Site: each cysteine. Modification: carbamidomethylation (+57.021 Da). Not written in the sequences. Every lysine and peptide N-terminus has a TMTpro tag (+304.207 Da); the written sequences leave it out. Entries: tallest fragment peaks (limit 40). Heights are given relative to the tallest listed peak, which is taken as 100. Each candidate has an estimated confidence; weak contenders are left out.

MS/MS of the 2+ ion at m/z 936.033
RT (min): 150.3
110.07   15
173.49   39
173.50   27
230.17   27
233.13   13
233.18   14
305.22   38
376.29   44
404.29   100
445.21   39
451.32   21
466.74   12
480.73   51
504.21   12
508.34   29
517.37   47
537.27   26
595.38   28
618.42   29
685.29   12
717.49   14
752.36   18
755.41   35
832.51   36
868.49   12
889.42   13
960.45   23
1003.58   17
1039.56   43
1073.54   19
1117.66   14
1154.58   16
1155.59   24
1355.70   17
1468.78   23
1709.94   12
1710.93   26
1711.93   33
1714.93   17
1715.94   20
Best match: VITVDGNICSGK - confident
Modified residues: only the fixed ones
Elemental formula: C68[13C]14H141N17[15N]4O25S
Calculated monoisotopic mass: 1870.0479 Da
Share of listed intensity explained: 48%
Backbone bonds with an ion: 10 of 11
Source protein: NADH dehydrogenase [ubiquinone] 1 alpha subcomplex subunit 10, mitochondrial (Ndufa10, Q99LC3)
Residues: 59-70
Organism: Mus musculus
Order taken from the database: G6-N7
Matched peaks: 404.29 = b1, 517.37 = b2, 376.29 = a1, 1039.56 = y7, 305.22 = cleaved tag, 832.51 = b5, 755.41 = y4, 618.42 = b3, 508.34 = y2, 595.38 = y3, 451.32 = y1, 1003.58 = b7, 1154.58 = y8, 717.49 = b4, 868.49 = y5

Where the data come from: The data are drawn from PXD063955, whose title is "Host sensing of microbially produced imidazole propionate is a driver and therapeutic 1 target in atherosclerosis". Sampled organism(s): Mus musculus. Cells lysed in 2% SDS/TCEP buffer with protease and phosphatase inhibitors, boiled, clarified; protein digested and analysed by LC-MS/MS on an Orbitrap Fusion, likely isobaric-labelled multiplexes with peptide fractions. Proteins were cut into peptides with trypsin. MS instrument: Orbitrap Fusion | fragmentation: HCD.